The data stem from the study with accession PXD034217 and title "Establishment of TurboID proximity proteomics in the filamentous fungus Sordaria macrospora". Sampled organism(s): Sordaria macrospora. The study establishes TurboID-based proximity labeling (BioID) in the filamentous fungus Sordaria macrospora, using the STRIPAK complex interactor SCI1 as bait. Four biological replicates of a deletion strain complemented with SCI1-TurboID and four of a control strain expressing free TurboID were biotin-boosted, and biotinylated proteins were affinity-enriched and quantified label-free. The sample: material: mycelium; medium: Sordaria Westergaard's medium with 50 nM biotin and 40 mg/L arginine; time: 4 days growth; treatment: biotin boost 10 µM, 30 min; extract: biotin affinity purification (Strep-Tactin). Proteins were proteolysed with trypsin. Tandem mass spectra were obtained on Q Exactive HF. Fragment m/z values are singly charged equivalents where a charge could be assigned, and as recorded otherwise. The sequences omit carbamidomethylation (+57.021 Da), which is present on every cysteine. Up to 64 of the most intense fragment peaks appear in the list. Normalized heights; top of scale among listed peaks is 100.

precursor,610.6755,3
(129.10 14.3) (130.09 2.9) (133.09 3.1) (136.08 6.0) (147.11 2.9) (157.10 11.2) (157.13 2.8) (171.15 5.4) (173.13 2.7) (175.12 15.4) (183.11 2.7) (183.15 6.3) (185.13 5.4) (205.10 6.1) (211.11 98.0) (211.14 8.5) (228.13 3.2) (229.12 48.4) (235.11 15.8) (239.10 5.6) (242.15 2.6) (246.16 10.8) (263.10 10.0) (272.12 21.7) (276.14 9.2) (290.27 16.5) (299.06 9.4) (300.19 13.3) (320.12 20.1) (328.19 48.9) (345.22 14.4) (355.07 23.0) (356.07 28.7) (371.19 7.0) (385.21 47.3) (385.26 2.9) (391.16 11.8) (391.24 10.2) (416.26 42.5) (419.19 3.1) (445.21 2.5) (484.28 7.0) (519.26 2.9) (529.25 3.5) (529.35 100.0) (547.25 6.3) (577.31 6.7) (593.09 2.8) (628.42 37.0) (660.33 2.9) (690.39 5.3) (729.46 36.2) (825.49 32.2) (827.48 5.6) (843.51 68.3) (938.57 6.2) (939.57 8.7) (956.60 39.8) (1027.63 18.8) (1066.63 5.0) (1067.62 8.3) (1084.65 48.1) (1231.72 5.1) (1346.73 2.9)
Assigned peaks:
m/z 175.12: y1
m/z 246.16: y2
m/z 345.22: y3
m/z 416.26: y4
m/z 529.35: y5
m/z 628.42: y6
m/z 729.46: y7
m/z 843.51: y8
m/z 956.60: y9
m/z 1027.63: y10
m/z 1084.65: y11
m/z 1231.72: y12
m/z 1346.73: y13
m/z 229.12: b2
m/z 328.19: b3
m/z 385.21: b4
m/z 484.28: b5
m/z 825.49: y8-18
m/z 938.57: y9-18
m/z 939.57: y9-17
m/z 1066.63: y11-18
m/z 1067.62: y11-17
m/z 211.11: b2-18
m/z 300.19: a3
m/z 129.10: VG-28 internal
m/z 157.10: VG internal
m/z 157.13: AL-28 internal
m/z 185.13: AL internal
m/z 205.10: FG internal
m/z 228.13: LN internal
m/z 235.11: DF-28 internal
m/z 242.15: GAL internal
m/z 263.10: DF internal
m/z 272.12: GVD internal
m/z 276.14: FGA internal
m/z 320.12: DFG internal
m/z 371.19: VGVD internal
m/z 419.19: GVDF internal
Interpretation: [Acetyl]-SVVGVDFGALNTVIAVAR
Est. probability: 99%
Chemical formula: C82H136N22O25 | Calculated monoisotopic mass: 1829.0047 Da | Share of listed intensity explained: 83% | Bonds covered: 16 of 17 | Species: Sordaria macrospora | Residues the ladder does not order: S1-V2